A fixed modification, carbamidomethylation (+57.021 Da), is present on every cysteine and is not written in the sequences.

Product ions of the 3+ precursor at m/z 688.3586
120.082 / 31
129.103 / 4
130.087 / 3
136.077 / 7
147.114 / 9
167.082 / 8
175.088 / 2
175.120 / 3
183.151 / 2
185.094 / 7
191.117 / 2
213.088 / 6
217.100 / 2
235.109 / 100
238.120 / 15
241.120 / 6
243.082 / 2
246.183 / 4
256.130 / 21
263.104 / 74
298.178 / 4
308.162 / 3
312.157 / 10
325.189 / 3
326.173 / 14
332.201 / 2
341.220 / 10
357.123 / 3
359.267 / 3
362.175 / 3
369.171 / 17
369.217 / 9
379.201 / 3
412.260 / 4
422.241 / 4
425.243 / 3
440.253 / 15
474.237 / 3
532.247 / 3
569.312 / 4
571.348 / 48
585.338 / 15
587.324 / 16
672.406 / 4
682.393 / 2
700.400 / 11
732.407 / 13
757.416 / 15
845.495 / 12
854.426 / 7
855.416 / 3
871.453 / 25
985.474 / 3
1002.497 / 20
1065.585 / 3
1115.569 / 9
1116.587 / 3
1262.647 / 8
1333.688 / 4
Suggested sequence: DFVPSALAFLMNGEPDIVK (99%)
Elemental formula: C95H147N21O28S; Theoretical neutral mass: 2062.0445 Da; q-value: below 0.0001; Precursor neutral mass: 2062.054 Da; Residues the ladder does not order: D1-F2, P4-L7, P15-D16
Identified fragments:
120.082 / 31 "imm(F)"
129.103 / 4 "y1-H2O"
130.087 / 3 "y1-NH3"
136.077 / 7 "?"
147.114 / 9 "y1"
167.082 / 8 "internal PS-H2O"
175.088 / 2 "?"
175.120 / 3 "?"
183.151 / 2 "?"
185.094 / 7 "internal PS"
191.117 / 2 "?"
213.088 / 6 "internal PD"
217.100 / 2 "?"
235.109 / 100 "a2"
238.120 / 15 "internal PSA-H2O"
241.120 / 6 "?"
243.082 / 2 "?"
246.183 / 4 "y2"
256.130 / 21 "internal PSA"
263.104 / 74 "b2"
298.178 / 4 "?"
308.162 / 3 "?"
312.157 / 10 "?"
325.189 / 3 "?"
326.173 / 14 "internal PDI"
332.201 / 2 "internal LAF"
341.220 / 10 "?"
357.123 / 3 "?"
359.267 / 3 "y3"
362.175 / 3 "b3"
369.171 / 17 "?"
369.217 / 9 "internal PSAL"
379.201 / 3 "?"
412.260 / 4 "?"
422.241 / 4 "?"
425.243 / 3 "internal PDIV"
440.253 / 15 "internal PSALA"
474.237 / 3 "?"
532.247 / 3 "?"
569.312 / 4 "?"
571.348 / 48 "y5"
585.338 / 15 "?"
587.324 / 16 "internal PSALAF"
672.406 / 4 "?"
682.393 / 2 "?"
700.400 / 11 "y6"
732.407 / 13 "?"
757.416 / 15 "y7"
845.495 / 12 "?"
854.426 / 7 "y8-NH3"
855.416 / 3 "?"
871.453 / 25 "y8"
985.474 / 3 "y9-NH3"
1002.497 / 20 "y9"
1065.585 / 3 "?"
1115.569 / 9 "y10"
1116.587 / 3 "?"
1262.647 / 8 "y11"
1333.688 / 4 "y12"

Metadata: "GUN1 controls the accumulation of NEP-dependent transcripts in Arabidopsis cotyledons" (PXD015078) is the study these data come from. In terms of species, the sample is from Arabidopsis thaliana. Peptides were produced with trypsin as the protease. The measurements were made on Q Exactive.